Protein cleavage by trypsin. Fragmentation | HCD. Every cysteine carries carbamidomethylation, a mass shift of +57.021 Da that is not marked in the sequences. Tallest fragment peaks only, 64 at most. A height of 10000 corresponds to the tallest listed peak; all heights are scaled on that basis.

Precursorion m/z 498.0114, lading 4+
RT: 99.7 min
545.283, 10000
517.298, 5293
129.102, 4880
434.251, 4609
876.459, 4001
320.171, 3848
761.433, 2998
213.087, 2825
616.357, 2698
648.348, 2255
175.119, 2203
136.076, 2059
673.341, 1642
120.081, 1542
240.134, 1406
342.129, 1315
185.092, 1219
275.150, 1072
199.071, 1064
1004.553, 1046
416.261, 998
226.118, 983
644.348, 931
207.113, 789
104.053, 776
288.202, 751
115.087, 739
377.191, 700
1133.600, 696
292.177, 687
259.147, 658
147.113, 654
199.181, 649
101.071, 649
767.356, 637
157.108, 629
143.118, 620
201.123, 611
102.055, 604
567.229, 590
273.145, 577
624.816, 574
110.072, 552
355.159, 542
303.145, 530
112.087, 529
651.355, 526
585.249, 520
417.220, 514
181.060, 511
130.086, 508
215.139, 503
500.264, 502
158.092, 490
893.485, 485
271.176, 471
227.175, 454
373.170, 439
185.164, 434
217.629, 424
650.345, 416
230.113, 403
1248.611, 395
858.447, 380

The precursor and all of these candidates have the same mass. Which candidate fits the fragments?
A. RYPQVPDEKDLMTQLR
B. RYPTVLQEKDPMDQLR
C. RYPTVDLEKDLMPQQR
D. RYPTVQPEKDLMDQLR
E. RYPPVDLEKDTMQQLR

Choice A, RYPQVPDEKDLMTQLR.

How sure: 0.99
Peak assignments:
101.071,immonium Q
102.055,immonium E
104.053,immonium M
112.087,immonium R-NH3
136.076,immonium Y
157.108,y_1-H2O
158.092,y_1-NH3
175.119,y_1
185.092,internal PD-CO
213.087,internal PD
226.118,internal PQ
230.113,internal TQ
271.176,y_2-NH3
273.145,b_4++
288.202,y_2
292.177,a_2
303.145,b_2-NH3
320.171,b_2
342.129,internal PDE
355.159,internal DEK-H2O
373.170,internal DEK
416.261,y_3
417.220,b_3
545.283,b_4
585.249,internal PDEKD
616.357,a_5
624.816,y_10++
644.348,b_5
648.348,y_5
673.341,y_11++
761.433,y_6
858.447,y_7-H2O
876.459,y_7
1004.553,y_8
1133.600,y_9